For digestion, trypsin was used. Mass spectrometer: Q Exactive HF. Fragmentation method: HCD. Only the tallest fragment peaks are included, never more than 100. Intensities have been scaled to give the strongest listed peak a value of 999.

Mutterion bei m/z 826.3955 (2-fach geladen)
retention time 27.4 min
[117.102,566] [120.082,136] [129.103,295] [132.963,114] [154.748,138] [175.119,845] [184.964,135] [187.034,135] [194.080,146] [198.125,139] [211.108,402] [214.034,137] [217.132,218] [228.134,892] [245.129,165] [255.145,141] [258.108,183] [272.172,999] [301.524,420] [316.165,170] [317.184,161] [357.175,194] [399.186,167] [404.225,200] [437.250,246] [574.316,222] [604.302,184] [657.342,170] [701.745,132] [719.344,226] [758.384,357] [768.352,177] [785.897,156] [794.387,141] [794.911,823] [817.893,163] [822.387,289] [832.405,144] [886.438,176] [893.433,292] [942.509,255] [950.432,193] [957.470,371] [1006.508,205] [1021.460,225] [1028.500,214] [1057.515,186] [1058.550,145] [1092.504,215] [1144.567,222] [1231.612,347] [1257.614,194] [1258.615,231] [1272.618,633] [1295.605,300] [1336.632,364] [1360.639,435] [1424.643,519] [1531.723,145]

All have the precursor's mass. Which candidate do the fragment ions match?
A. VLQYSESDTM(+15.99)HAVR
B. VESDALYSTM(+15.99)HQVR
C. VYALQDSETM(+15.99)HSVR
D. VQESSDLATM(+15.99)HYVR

Candidate D. Matched b and y ions stand at 1 for A, 2 for B, 1 for C and 10 for D.

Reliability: near certain, 99%
Assigned peaks:
228.134 b2+
175.119 y1+
1424.643 y12+
211.108 b2-NH3+
1231.612 y11-CH4SO+
1295.605 y11+
893.433 y7+
822.387 y6+
942.509 y8-CH4SO+
437.250 y3+
574.316 y4+
1144.567 y10-CH4SO+
1006.508 y8+
357.175 b3+
768.352 y13-NH3++
657.342 y5-CH4SO+
817.893 parent-NH3++
794.387 parent-CH4SO++